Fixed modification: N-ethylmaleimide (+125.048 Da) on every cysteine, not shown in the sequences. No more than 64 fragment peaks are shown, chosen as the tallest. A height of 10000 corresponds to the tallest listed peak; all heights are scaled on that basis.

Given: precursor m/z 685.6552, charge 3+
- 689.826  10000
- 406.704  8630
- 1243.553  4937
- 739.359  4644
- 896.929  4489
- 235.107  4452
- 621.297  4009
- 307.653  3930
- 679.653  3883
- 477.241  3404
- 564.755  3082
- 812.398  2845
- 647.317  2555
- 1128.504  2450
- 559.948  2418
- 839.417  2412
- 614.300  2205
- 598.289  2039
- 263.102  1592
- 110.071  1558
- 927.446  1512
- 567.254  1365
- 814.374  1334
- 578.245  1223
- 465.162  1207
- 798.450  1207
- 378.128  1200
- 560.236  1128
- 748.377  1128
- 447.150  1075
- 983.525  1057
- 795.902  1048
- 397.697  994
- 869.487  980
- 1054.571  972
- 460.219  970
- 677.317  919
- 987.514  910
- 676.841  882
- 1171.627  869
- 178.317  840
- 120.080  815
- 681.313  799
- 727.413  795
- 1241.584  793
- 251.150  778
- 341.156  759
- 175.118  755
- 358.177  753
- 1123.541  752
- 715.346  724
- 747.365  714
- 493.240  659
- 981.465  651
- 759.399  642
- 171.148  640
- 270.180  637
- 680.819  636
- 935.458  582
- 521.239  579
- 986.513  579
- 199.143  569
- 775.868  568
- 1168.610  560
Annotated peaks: 110.071 = imm H, 120.080 = imm F, 175.118 = y1, 235.107 = a2, 251.150 = internal-HL, 263.102 = b2, 307.653 = y6++, 358.177 = y7++, 378.128 = b3, 397.697 = y8-H2O++, 406.704 = y8++, 447.150 = b4-H2O, 460.219 = y5-NH3, 465.162 = b4, 477.241 = y5, 521.239 = y10++, 559.948 = y16+++, 560.236 = b5-H2O, 564.755 = y11++, 578.245 = b5, 598.289 = y17+++, 614.300 = y6, 621.297 = y12++, 677.317 = b6, 679.653 = parent-H2O+++, 680.819 = y13-H2O++, 681.313 = y13-NH3++, 689.826 = y13++, 715.346 = y7, 739.359 = y14++, 795.902 = y15++, 812.398 = y8, 814.374 = b7, 839.417 = y16++, 896.929 = y17++, 1128.504 = y11, 1241.584 = y12, 1243.553 = b11
Sequence: DFDSLVHLSNDPTHGSASR
Estimated confidence: 0.99
Mods: none | Formula: C86H131N27O32 | Calculated mass: 2053.9453 Da | Intensity explained: 80% | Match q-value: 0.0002 | Precursor neutral mass: 2053.944 Da

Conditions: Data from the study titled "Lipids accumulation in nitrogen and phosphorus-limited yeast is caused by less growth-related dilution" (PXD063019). Organisms in this study: Yarrowia lipolytica and Rhodotorula toruloides. The sample: strain: IFO0880; material: cells; method: label-free data-dependent acquisition, Orbitrap Fusion Lumos. Enzyme used for proteolysis: trypsin. Ions fragmented via HCD.